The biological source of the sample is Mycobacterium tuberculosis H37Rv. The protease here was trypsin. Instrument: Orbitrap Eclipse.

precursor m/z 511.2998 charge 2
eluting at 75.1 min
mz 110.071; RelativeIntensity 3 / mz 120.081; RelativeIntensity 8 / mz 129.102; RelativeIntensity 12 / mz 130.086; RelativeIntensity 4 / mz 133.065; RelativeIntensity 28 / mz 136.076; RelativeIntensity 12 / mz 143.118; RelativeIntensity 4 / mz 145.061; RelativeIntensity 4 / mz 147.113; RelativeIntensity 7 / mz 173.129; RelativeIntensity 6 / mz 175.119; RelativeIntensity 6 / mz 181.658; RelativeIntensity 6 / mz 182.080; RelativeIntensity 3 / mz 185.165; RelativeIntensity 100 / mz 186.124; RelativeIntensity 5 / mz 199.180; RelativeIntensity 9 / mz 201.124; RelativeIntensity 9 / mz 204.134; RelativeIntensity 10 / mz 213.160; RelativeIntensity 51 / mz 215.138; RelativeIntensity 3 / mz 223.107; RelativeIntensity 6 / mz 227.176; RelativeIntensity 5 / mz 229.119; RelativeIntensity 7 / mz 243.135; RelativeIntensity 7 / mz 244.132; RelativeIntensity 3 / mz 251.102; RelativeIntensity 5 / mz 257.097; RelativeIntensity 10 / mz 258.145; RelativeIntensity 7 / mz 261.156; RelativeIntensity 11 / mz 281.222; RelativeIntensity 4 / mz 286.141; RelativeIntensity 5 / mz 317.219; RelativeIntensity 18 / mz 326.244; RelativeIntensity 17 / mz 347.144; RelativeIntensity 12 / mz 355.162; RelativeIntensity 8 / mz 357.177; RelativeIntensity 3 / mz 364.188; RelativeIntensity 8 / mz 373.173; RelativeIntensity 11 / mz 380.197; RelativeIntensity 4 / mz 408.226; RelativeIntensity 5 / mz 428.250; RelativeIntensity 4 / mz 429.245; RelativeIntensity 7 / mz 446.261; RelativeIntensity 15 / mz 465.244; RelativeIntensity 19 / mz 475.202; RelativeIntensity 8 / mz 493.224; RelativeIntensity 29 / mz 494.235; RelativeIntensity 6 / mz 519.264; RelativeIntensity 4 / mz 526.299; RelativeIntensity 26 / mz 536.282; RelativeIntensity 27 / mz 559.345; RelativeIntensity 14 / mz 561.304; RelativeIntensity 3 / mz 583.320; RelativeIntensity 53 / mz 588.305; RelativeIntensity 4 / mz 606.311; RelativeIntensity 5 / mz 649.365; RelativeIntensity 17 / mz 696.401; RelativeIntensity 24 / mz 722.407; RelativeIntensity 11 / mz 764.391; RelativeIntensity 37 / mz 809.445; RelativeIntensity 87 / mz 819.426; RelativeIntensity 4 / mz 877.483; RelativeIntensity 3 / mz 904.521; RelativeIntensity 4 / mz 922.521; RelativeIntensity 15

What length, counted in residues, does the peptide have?
A total of 9 residues.

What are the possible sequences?
1) VLSYIEIGK, 0.99

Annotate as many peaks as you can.
147.113,y(1)
204.134,y(2)
317.219,y(3)
446.261,y(4)
559.345,y(5)
722.407,y(6)
809.445,y(7)
922.521,y(8)
213.160,b(2)
129.102,y(1)-H2O
130.086,y(1)-NH3
186.124,y(2)-H2O
428.250,y(4)-H2O
904.521,y(8)-H2O
185.165,a(2)
173.129,int LS-CO
201.124,int LS
215.138,int IE-CO
223.107,int SY-CO
243.135,int IE
251.102,int SY
364.188,int LSY
136.076,immonium Y
Probably mixed in: SGLDLAGFNK (2+, m/z 511.27): b(2) 145.061, b(3) 258.145, y(2) 261.156, b(4) 373.173, y(3) 408.226, y(4) 465.244, y(5) 536.282, y(6) 649.365, y(7) 764.391, y(8) 877.483